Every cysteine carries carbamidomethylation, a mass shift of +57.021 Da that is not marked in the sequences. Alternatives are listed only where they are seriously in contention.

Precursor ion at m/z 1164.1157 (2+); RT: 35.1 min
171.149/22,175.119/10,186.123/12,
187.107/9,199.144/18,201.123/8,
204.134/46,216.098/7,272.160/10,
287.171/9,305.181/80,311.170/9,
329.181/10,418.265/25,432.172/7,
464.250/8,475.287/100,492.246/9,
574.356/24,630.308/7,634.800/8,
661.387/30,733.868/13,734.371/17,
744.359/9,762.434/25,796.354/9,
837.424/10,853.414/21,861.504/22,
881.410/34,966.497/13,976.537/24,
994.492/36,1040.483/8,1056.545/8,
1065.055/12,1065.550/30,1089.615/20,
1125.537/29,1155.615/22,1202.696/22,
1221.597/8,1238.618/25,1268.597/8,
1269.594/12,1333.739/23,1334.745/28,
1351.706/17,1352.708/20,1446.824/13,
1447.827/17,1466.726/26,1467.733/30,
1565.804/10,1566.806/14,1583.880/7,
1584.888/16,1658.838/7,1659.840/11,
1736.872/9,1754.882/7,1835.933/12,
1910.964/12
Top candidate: VVTGGTDNHLMLLDVTSVGLTGK
ID confidence: very high
Other possibilities: -
Calculated monoisotopic mass: 2326.2202 Da
Precursor mass error: -1.5 ppm
Share of listed intensity explained: 85%
Backbone bonds with an ion: 16 of 22
From protein: Serine hydroxymethyltransferase (glyA, B5Y8G6)
Position in protein: 305-327
Taxon: Coprothermobacter proteolyticus
Measured neutral mass: 2326.217 Da
Ion assignments: y5 (475.287); y3 (305.181); y2 (204.134); b10 (994.492); b9 (881.410); y21^2+ isotope (1065.550); y7 (661.387); b14 isotope (1467.733); b11 (1125.537); y13 isotope (1334.745); b14 (1466.726); b12 (1238.618); y8 (762.434); y4 (418.265); y10 (976.537); y6 (574.356); y13 (1333.739); y9 (861.504); a2 (171.149); y12 (1202.696); a9 (853.414); y11 (1089.615); b13 isotope (1352.708); b2 (199.144); y14 isotope (1447.827); b13 (1351.706); b14^2+ isotope (734.371); b15 isotope (1566.806); y14 (1446.824); a10 (966.497); b14^2+ (733.868); y21^2+ (1065.055); y2-H2O (186.123); b18-NH3 (1835.933); int. GLTG (329.181); b15 (1565.804); int. GLT (272.160); b8 (744.359); y2-NH3 (187.107); y3-H2O (287.171); int. VT (201.123); y21-NH3^2+ (1056.545); b12-NH3 (1221.597); b7 (630.308); y15 (1583.880); int. TGG (216.098)

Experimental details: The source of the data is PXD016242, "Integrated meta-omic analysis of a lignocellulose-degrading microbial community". Experimental condition: organism: SEM1b microbial consortium (Ruminiclostridium thermocellum, Coprothermobacter proteolyticus, Methanothermobacter thermautotrophicus and others); material: cells from culture; medium: spruce cellulose medium; time: 18 h. Digest: trypsin. Setup: Q Exactive, HCD.